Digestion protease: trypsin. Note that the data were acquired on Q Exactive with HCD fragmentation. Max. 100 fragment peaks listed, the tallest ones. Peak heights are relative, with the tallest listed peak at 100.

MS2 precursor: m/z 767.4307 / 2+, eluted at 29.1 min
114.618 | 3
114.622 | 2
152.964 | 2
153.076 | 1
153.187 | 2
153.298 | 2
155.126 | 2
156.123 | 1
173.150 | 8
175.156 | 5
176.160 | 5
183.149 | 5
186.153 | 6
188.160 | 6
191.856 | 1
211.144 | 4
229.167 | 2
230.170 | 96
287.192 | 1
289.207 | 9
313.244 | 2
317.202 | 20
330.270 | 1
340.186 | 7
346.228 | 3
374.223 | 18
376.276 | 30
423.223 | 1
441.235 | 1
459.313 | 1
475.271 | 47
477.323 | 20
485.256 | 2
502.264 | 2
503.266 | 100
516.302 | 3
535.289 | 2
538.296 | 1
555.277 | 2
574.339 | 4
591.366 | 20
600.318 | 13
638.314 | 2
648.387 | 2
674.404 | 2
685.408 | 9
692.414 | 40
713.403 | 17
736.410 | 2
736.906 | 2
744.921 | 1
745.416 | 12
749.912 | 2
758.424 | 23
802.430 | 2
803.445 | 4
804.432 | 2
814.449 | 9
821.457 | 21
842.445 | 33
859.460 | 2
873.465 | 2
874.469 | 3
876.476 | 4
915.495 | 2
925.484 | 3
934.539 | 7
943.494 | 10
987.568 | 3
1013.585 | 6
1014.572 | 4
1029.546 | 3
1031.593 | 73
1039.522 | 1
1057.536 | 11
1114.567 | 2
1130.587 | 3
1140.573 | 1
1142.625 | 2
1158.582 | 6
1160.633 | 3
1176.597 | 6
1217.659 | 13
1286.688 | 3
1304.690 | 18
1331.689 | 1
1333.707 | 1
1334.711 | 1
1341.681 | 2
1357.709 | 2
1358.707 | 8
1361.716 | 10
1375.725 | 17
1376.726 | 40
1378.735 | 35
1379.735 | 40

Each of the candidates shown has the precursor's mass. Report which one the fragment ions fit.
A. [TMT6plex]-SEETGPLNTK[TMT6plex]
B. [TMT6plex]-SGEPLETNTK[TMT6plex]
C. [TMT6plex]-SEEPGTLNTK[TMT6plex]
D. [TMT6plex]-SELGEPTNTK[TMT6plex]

(B)
b and y ions matched in the spectrum: 8 for A, 19 for B, 8 for C and 10 for D.

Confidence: very high, 99%
Peak labels: 503.266 b3; 230.170 intact tag; 1031.593 y7; 475.271 a3; 692.414 y4; 842.445 b6; 376.276 y1; 758.424 parent-18^2; 821.457 y5; 591.366 y3; 477.323 y2; 317.202 b1; 374.223 b2; 713.403 b5; 1217.659 y9; 600.318 b4; 1057.536 b8; 943.494 b7; 685.408 a5; 289.207 a1; 814.449 a6; 934.539 y6; 340.186 int EPL; 1013.585 y7-18; 1158.582 b9; 183.149 int PL-28; 1014.572 y7-17; 803.445 y5-18; 211.144 int PL; 574.339 y3-17; 1160.633 y8; 346.228 a2; 1130.587 a9; 925.484 b7-18; 516.302 y7^2; 1029.546 a8; 915.495 a7; 555.277 int PLETN; 674.404 y4-18; 804.432 y5-17; 485.256 b3-18; 1142.625 y8-18; 441.235 int PLET; 459.313 y2-18; 1039.522 b8-18; 1140.573 b9-18